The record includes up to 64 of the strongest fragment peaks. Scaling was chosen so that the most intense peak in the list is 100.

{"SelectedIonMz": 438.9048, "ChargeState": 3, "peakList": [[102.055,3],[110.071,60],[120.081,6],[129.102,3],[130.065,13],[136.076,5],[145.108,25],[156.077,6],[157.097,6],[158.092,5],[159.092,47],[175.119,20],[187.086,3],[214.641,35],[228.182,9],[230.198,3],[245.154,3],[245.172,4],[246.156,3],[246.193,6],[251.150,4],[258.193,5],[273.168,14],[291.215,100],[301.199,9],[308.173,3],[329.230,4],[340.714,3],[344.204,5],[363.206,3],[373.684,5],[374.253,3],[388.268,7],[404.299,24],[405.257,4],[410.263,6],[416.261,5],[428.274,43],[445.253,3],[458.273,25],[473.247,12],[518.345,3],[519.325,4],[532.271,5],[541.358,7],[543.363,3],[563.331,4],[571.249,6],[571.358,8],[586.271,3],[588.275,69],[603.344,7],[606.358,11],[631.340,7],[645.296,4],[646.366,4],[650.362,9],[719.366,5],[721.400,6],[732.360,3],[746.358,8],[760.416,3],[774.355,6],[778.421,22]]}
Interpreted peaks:
| m/z | ion |
|---|---|
| 291.215 | y(1) +K(+144.10) |
| 428.274 | y(2) +H |
| 214.641 | y(2)²⁺ |
| 541.358 | y(3) +L |
| 273.168 | b(1) +(+144.10)-Q |
| 344.204 | b(2) +A |
| 473.247 | b(3) +E |
| 588.275 | b(4) +D |
| 774.355 | b(5) +W |
| 410.263 | y(2)-H2O |
| 571.249 | b(4)-NH3 |
| 245.172 | a(1) |
| 445.253 | a(3) |
| 746.358 | a(5) |
| 251.150 | internal LH |
| 102.055 | immonium E |
| 110.071 | immonium H |
| 159.092 | immonium W |
| 145.108 | intact tag |
Putative IDs: {"(+144.10)-QAEDWLHK(+144.10)": "99%"}
Modified residues: an iTRAQ 4-plex tag on the N-terminus and an iTRAQ 4-plex tag on K8
Chemical formula: C54[13C]6H91N15[15N]2O16
Theoretical neutral mass: 1313.6972 Da
Precursor mass error: -3.5 ppm
Bond coverage: 7 of 7
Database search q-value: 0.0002
Residues whose order the peaks leave open: none

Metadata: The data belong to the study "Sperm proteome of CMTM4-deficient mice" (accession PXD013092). The sample analysed here came from Mus musculus. Sample details: material: sperm; itraq mix: Cmtm4 knockout and wild type. Protein digestion was performed with trypsin. Tandem mass spectra were obtained on Q Exactive.